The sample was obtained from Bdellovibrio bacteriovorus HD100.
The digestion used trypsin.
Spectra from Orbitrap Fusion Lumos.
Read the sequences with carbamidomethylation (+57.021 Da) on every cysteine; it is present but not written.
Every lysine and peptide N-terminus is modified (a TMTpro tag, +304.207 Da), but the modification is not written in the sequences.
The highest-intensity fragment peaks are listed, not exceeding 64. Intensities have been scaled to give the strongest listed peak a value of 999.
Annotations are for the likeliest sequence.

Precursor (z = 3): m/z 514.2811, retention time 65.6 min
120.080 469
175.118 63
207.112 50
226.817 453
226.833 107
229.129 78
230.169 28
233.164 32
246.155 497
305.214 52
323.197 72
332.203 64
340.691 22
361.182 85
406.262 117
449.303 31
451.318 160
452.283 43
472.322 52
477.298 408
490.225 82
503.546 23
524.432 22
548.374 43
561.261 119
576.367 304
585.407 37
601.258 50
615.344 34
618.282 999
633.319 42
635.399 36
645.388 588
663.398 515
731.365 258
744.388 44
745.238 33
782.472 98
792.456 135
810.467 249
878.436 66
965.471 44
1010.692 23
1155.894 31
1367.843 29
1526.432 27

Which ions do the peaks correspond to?
175.118: y1
246.155: y2
361.182: y3
490.225: y4
561.261: y5
618.282: y6
731.365: y7
878.436: y8
965.471: y9
406.262: b1
477.298: b2
576.367: b3
663.398: b4
810.467: b5
229.129: y2-NH3
601.258: y6-NH3
645.388: b4-H2O
792.456: b5-H2O
449.303: a2
548.374: a3
635.399: a4
782.472: a5
120.080: imm. F
305.214: intact tag

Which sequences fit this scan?
TAVSFLGAEDAR
Certainty: 99%

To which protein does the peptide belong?
Citrate synthase (cit, Q6MK98), residues 112 to 123.

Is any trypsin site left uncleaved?
No missed cleavages.

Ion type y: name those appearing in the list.
y1, y2, y3, y4, y5, y6, y7, y8 and y9.

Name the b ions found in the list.
b1, b2, b3, b4 and b5.